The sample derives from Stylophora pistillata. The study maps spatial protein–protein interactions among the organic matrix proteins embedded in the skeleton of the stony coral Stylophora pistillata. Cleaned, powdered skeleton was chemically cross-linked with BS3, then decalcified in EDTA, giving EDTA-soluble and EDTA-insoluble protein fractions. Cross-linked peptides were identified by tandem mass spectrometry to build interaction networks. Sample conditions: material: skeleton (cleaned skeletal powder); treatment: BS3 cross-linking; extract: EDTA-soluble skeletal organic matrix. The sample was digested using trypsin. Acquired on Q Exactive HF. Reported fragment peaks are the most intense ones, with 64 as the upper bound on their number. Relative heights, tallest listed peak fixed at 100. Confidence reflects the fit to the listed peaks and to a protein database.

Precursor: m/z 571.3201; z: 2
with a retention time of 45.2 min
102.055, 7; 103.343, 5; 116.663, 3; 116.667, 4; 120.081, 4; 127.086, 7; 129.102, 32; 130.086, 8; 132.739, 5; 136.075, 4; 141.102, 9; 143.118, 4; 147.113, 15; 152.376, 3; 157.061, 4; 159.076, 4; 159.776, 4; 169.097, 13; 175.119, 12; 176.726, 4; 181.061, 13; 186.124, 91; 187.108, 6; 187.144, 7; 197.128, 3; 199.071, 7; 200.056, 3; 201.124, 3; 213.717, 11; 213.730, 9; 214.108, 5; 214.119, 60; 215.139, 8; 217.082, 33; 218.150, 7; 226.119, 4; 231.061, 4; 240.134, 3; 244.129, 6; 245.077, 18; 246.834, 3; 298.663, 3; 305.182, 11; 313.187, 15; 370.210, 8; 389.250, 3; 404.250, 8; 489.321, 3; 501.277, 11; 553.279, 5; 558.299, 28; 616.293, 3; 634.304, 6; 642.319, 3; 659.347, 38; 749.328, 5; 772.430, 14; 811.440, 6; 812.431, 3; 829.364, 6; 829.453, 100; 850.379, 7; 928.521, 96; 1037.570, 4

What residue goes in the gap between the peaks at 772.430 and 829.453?
The gap is 57.023, which matches glycine (G), residue mass 57.021.

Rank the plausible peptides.
NVVGLTGPTQR
ID confidence: 0.99

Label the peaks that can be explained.
internal TG (159.076), y1 (175.119), a2 (186.124), internal LT-CO (187.144), internal LT-H2O (197.128), b2 (214.119), internal LT (215.139), b3 (313.187), b4 (370.210), y4 (501.277), y5 (558.299), y6-NH3 (642.319), y6 (659.347), y7 (772.430), y8-H2O (811.440), y8-NH3 (812.431), y8 (829.453), y9 (928.521)

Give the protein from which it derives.
Uncharacterized protein (AWC38_SpisGene4292, A0A2B4SPA7), residues 335 to 345.